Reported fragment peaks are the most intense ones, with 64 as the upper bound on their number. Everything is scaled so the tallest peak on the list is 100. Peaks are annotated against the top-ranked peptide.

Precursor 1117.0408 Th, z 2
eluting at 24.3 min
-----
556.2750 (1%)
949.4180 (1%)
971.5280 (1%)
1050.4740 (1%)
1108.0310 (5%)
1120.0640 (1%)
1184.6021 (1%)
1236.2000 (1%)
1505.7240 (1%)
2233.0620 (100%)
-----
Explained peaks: 949.4180 y8, 1050.4740 y9 +T, 556.2750 b5, 1108.0310 parent-H2O(2+), 2233.0620 parent
Candidate sequences:
* ELNQAGQETLVTGWGYHSSR [low]

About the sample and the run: Material from Homo sapiens was analysed. Proteins were cut into peptides with trypsin. Tandem mass spectra were obtained on maXis.